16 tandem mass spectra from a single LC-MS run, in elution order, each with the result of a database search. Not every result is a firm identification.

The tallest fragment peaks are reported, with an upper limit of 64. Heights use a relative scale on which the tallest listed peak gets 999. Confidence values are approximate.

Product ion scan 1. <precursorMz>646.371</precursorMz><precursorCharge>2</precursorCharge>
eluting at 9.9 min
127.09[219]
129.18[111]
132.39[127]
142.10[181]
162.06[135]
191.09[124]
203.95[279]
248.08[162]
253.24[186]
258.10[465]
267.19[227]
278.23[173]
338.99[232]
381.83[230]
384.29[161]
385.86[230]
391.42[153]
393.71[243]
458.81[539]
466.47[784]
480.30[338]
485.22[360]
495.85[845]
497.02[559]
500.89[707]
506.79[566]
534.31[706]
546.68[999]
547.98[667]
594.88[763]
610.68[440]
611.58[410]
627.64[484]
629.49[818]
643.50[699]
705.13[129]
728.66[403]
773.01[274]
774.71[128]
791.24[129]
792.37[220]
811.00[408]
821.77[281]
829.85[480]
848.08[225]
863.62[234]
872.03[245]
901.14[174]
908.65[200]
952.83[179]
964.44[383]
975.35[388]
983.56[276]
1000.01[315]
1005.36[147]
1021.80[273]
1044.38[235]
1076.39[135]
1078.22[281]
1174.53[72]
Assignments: nothing assigned
Best hit: not identified
Precursor neutral mass: 1290.727 Da

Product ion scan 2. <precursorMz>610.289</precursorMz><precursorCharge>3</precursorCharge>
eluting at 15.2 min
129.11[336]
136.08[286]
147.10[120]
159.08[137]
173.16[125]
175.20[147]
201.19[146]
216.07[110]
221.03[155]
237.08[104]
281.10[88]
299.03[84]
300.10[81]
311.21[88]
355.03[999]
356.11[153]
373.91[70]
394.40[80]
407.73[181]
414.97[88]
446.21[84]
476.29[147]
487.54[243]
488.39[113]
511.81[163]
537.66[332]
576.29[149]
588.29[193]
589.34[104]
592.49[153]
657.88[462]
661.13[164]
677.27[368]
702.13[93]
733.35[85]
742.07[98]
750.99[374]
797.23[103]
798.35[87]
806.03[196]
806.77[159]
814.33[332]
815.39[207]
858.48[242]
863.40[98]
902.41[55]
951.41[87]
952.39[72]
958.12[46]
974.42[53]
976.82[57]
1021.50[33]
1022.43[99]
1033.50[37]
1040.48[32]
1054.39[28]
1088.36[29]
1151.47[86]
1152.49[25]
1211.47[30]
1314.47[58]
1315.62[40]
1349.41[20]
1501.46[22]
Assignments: nothing assigned
Best hit: not identified
Precursor neutral mass: 1827.845 Da

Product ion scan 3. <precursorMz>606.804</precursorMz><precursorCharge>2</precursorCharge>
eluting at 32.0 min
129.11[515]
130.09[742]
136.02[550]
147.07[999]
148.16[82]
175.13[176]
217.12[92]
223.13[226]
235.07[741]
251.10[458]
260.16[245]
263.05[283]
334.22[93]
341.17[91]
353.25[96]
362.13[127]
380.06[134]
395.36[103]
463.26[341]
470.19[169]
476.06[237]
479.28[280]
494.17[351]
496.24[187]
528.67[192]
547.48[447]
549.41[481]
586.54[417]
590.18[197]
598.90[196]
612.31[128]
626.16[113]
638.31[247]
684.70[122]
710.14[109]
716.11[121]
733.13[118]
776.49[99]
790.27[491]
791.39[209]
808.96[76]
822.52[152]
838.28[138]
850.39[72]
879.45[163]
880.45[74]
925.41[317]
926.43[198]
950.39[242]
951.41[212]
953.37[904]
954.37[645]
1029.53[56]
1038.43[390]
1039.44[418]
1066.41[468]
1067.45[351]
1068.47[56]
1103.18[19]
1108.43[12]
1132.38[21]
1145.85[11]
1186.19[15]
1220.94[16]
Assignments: nothing assigned
Best hit: no peptide assigned
Precursor neutral mass: 1211.593 Da

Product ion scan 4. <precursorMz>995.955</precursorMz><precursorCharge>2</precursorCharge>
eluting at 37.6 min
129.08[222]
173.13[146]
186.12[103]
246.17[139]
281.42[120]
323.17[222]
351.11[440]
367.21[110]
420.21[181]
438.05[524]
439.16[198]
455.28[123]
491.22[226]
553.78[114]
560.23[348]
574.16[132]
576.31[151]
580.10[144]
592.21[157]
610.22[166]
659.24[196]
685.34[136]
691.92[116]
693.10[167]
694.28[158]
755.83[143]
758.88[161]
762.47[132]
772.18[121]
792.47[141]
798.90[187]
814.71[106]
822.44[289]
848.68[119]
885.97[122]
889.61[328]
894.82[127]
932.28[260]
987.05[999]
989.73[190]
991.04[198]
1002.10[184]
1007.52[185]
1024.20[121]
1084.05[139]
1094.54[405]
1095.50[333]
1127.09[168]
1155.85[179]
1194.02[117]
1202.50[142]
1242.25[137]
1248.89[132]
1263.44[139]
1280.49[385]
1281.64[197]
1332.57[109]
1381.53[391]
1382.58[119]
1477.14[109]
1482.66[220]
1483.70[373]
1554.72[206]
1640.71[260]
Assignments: nothing assigned
Best hit: no confident match
Precursor neutral mass: 1989.895 Da

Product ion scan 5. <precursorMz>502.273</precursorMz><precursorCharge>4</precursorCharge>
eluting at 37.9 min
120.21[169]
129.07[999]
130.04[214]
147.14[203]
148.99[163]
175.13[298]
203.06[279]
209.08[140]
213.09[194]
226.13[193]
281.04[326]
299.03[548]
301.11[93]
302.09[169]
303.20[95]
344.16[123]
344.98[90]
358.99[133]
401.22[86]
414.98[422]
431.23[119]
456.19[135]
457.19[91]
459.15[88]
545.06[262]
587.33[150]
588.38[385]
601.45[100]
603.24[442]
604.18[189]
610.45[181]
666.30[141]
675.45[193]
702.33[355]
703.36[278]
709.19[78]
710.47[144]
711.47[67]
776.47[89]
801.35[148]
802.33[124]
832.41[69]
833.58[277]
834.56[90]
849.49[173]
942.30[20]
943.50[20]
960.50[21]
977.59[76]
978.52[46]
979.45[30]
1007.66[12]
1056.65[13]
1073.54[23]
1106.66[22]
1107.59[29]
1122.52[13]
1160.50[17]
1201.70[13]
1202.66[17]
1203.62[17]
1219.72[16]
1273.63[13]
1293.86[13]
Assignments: F immonium at 120.21, y1 at 175.13, b2-H2O or y3 2+ at 226.13, b5 2+ at 281.04, b4-H2O at 456.19, y15 3+ at 588.38, b12 2+ at 666.30, b7-NH3 at 801.35, y9-H2O at 1073.54, b11 at 1202.66
Best hit: KDTESRTPSSIQLLFQR
P(correct): 80%
Runners-up: none close
Precursor neutral mass: 2005.063 Da

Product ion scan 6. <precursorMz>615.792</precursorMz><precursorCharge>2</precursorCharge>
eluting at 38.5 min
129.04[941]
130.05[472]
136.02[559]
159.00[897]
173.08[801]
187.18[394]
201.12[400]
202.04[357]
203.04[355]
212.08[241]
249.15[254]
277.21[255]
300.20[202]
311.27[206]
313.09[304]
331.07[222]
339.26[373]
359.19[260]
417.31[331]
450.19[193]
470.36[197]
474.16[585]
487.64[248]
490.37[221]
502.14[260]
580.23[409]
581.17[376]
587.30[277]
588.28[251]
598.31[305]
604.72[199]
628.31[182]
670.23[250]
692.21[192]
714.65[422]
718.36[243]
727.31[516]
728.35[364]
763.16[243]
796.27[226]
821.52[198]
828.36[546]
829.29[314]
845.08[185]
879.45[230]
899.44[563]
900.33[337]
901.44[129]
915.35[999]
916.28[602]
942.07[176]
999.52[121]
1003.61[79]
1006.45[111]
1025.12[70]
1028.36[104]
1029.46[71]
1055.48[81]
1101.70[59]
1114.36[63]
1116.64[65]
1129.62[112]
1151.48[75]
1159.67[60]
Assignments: Y immonium at 136.02, y3 at 417.31, y4 at 580.23, y5 at 727.31, b7-H2O at 796.27, y6 at 828.36, y6 isotope at 829.29, y7 at 915.35, y7 isotope at 916.28, y8 or a9 at 1028.36
Best hit: SDLSTFYQNR
P(correct): 98%
Runners-up: none close
Theoretical neutral mass: 1229.5677 Da; Backbone bonds with an ion: 5 of 9; Precursor neutral mass: 1229.569 Da

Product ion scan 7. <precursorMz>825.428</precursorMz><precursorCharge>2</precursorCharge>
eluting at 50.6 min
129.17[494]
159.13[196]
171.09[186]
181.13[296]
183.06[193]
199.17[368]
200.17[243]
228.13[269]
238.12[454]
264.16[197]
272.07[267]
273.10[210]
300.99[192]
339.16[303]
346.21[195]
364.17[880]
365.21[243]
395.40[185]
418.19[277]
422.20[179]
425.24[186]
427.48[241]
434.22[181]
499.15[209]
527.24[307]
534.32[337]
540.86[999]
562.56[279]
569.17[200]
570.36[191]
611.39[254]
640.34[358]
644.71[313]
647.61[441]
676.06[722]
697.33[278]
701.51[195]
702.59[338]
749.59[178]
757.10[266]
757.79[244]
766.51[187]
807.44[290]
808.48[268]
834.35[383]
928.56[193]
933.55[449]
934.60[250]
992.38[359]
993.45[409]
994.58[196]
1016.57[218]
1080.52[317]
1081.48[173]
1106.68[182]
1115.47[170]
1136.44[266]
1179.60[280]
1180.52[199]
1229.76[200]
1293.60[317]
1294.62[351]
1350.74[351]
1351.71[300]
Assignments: nothing assigned
Best hit: none found
Precursor neutral mass: 1648.841 Da

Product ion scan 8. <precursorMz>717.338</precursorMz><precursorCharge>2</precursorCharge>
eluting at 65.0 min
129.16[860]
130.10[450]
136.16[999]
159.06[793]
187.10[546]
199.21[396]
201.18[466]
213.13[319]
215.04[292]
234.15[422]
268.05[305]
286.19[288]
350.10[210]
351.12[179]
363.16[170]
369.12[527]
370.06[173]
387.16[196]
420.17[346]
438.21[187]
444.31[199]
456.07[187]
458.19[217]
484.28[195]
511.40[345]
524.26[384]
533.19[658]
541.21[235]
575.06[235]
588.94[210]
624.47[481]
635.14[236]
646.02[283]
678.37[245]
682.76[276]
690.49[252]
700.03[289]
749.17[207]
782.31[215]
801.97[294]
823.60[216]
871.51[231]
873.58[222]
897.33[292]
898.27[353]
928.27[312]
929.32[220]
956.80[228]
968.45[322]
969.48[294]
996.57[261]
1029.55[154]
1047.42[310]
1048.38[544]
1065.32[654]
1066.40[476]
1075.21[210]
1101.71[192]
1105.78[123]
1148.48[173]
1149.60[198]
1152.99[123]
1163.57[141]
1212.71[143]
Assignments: nothing assigned
Best hit: unassigned
Precursor neutral mass: 1432.661 Da

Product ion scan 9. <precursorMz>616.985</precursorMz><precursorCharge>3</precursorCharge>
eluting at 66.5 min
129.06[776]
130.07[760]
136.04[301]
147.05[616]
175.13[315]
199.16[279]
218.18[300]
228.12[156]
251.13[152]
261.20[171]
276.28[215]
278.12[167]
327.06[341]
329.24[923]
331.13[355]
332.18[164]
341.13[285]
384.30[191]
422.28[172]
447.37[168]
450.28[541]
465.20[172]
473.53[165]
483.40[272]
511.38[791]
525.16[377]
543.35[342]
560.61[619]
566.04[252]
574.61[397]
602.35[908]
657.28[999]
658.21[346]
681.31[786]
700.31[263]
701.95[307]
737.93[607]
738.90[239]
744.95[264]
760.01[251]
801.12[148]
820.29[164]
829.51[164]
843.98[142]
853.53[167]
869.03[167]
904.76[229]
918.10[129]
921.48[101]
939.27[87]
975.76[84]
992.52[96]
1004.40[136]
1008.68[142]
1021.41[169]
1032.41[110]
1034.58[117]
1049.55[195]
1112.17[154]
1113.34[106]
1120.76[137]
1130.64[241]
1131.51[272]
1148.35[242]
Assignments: y1-H2O at 129.06, y1 at 147.05, y2 at 218.18, b3 at 331.13, y13 3+ at 450.28, y14 3+ or b5-H2O at 483.40, b13 2+ at 681.31, y15 2+ at 760.01, y10 at 1032.41
Best hit: MQAAVMKGTRDTAQAAAK
P(correct): 35%
Runners-up: none close
Precursor neutral mass: 1847.933 Da

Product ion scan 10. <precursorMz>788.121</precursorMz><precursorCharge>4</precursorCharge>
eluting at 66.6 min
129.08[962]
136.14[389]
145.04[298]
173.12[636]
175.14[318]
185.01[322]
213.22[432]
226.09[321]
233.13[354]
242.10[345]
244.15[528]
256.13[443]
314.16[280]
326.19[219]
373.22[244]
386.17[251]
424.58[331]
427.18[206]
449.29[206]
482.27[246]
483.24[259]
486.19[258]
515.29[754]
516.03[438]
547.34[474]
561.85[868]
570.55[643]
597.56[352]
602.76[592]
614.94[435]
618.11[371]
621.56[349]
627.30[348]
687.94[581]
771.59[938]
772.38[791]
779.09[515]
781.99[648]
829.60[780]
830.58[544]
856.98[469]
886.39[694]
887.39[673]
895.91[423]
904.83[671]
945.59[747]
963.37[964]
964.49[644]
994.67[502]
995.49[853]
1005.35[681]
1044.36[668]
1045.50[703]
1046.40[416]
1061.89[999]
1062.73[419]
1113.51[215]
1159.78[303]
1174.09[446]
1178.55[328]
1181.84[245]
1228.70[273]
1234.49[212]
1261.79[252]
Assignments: nothing assigned
Best hit: unidentified
Precursor neutral mass: 3148.455 Da

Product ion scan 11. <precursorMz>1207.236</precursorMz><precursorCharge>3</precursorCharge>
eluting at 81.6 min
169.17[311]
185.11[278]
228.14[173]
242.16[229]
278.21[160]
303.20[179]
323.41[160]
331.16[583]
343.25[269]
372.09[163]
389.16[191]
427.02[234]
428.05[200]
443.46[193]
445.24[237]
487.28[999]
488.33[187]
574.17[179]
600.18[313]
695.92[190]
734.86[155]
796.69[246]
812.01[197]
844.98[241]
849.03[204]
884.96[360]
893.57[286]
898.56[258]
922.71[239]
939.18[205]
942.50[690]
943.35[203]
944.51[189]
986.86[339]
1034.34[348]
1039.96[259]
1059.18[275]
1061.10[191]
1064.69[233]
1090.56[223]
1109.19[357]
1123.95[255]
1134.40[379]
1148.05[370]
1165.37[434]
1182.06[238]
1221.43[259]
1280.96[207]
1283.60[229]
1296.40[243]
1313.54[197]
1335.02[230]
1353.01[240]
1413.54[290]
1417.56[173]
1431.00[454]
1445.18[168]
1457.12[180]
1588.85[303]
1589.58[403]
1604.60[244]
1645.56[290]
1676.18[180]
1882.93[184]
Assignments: b2-H2O at 185.11, b3-H2O at 242.16, a4 at 303.20, b4 at 331.16, y3-H2O at 372.09, b8 2+ at 389.16, y4 at 487.28, y4 isotope at 488.33, y5 at 600.18, y17 2+ at 893.57, b18 2+ at 986.86, b10 at 1034.34, b20-H2O 2+ at 1064.69, y22 2+ at 1165.37, b26-H2O 2+ at 1353.01, y13 at 1417.56, b28-H2O 2+ at 1445.18, y29 2+ at 1588.85, y30 2+ at 1645.56, y18 at 1882.93
Best hit: TTGAITECQEQEDAFLPHSSGGGNYEAILLPQSR
P(correct): 90%
Runners-up: none close
Theoretical neutral mass: 3618.6897 Da; Backbone bonds with an ion: 11 of 33; Species: Xenopus laevis; Precursor neutral mass: 3618.686 Da

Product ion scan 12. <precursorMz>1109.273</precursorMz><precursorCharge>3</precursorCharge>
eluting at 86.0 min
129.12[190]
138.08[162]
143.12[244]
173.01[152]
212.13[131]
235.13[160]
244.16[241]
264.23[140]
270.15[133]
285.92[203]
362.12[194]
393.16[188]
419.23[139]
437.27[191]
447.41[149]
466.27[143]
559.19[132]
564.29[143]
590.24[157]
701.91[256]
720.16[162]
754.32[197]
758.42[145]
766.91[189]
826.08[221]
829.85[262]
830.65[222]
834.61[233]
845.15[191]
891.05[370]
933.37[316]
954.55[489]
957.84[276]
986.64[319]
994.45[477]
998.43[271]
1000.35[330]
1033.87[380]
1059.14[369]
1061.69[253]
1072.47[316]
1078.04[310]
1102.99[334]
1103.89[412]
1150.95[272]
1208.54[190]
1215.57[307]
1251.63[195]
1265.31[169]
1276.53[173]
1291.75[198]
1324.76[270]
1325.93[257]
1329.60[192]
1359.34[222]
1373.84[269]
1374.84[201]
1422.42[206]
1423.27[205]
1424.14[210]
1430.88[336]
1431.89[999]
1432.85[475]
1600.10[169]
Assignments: nothing assigned
Best hit: no peptide assigned
Precursor neutral mass: 3324.797 Da

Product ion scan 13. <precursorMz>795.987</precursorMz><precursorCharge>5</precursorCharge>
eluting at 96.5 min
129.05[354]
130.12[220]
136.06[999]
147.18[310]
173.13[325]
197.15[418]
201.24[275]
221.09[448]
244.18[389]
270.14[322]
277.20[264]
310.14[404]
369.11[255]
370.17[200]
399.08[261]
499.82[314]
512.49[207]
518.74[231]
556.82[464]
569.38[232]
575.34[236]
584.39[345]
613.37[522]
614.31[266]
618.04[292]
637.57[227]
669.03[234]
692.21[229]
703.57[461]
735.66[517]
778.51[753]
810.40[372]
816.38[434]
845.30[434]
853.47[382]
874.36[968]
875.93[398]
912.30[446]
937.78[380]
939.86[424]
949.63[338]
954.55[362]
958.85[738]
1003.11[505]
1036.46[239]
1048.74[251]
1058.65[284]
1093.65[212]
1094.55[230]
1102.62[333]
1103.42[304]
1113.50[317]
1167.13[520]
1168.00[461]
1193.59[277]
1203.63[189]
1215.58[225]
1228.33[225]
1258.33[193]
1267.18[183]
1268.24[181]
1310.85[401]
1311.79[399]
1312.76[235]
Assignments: y1-H2O at 129.05, Y immonium at 136.06, y1 at 147.18, b2 at 221.09, y2 at 310.14, b9 2+ at 499.82, b10 2+ at 556.82, y9 2+ at 618.04, y18 3+ at 735.66, y19 3+ at 778.51, y20 3+ at 816.38, y21 3+ at 845.30, y13 2+ or b8-NH3 at 853.47, y22 3+ at 874.36, b26 3+ at 958.85, y16 2+ at 1003.11, y26 3+ at 1036.46, y18-H2O 2+ at 1093.65, b10-H2O at 1094.55, y18 2+ at 1102.62, y19 2+ at 1167.13, y21-H2O 2+ at 1258.33, y21 2+ at 1267.18, y22 2+ at 1310.85
Best hit: YGAQLSHIQNMISSLEAQLADLRSDMERQNHEYK
P(correct): 90%
Runners-up: none close
Theoretical neutral mass: 3974.9003 Da; Backbone bonds with an ion: 14 of 33; Precursor neutral mass: 3974.899 Da

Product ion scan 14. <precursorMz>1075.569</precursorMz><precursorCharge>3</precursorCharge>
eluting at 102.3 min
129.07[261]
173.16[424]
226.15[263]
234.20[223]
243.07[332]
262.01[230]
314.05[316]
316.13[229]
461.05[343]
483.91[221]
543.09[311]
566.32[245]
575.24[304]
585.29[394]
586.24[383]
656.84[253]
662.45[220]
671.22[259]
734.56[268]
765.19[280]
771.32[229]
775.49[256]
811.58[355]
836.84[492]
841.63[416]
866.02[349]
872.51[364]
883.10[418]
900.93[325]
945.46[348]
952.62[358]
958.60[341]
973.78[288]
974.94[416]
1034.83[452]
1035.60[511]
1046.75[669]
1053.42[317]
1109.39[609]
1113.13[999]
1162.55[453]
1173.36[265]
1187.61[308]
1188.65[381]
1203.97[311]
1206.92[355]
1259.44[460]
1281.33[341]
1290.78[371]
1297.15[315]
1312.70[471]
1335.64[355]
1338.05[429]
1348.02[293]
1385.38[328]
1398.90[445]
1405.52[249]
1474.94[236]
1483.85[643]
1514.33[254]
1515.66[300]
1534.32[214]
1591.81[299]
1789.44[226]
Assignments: nothing assigned
Best hit: unidentified
Precursor neutral mass: 3223.685 Da

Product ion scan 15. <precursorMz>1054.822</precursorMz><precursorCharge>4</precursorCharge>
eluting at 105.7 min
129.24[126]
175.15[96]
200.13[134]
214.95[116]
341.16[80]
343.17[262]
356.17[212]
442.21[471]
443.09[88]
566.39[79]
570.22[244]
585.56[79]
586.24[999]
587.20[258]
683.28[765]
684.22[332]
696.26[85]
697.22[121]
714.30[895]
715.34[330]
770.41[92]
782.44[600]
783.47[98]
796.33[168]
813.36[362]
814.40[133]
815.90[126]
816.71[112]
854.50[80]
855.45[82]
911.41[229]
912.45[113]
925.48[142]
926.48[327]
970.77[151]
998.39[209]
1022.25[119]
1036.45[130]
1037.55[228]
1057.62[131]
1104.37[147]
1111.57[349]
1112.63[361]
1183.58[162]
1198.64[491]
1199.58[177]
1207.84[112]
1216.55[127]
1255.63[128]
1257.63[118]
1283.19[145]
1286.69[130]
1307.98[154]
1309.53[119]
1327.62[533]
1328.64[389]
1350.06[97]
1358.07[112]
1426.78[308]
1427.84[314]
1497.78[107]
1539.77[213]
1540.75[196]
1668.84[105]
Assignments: nothing assigned
Best hit: unidentified
Precursor neutral mass: 4215.259 Da

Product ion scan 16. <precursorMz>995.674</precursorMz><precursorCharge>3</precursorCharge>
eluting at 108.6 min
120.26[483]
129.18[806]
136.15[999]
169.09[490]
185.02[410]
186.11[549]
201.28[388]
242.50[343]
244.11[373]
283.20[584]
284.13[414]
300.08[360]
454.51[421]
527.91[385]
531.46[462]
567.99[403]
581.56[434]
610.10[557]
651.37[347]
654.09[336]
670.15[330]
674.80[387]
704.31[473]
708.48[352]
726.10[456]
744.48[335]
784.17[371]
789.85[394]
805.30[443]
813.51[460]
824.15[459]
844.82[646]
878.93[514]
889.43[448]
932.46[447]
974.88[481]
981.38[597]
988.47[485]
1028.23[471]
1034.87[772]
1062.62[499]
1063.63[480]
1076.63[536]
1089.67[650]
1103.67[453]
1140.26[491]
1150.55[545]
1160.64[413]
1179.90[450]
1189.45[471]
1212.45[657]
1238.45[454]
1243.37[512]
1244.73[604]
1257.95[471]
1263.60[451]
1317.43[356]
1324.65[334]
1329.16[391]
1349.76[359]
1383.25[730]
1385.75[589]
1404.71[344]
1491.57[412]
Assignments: nothing assigned
Best hit: no confident match
Precursor neutral mass: 2984.000 Da

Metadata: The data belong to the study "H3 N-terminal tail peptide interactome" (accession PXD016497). Derived from Xenopus laevis. The study asks why the histone variant H3.3, and in particular its serine 31, is required for Xenopus gastrulation. Biotinylated H3.3 N-terminal tail peptides (wild type, S31A, phospho-mimic S31D) were used as baits in pull-downs from interphase or mitotic Xenopus egg extracts to identify proteins attracted or repelled by the S31 change. Experimental condition: material: egg extract; extract: biotinylated H3.3 N-terminal tail peptide pull-down, streptavidin beads. The digest was prepared with trypsin. Recorded with HCD fragmentation (instrument: Orbitrap Fusion). MS2 resolution: low (0.5 m/z tolerance).